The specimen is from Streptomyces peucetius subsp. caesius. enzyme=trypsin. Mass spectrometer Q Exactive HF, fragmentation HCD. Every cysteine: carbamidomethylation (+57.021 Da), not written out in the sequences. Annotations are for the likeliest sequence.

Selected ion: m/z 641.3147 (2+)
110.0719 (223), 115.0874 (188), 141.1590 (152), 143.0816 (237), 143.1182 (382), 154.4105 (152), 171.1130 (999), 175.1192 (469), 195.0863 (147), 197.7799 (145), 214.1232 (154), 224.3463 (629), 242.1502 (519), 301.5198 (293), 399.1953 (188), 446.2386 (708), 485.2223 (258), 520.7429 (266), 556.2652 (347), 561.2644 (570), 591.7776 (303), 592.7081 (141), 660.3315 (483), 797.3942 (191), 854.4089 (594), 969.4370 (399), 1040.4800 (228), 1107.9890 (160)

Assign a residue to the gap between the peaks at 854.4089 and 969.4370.
The separation is 115.0281, consistent with aspartate (D) at residue mass 115.0269.

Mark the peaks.
y1 +R 175.1192, y4 +AAE 446.2386, y5 +D 561.2644, y6 +V 660.3315, y7 +H 797.3942, y7(2+) 399.1953, y8 +G 854.4089, y9 +D 969.4370, y9(2+) 485.2223, y10 +A 1040.4800, y10(2+) 520.7429, y11(2+) +A 556.2652, y12(2+) +A 591.7776, b2 +VA 171.1130, b3 +A 242.1502, a2 143.1182, internal AA-CO 115.0874, internal AA 143.0816, internal GH 195.0863, immonium H 110.0719

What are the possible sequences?
VAAADGHVDAAER - 99%

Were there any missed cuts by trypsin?
No.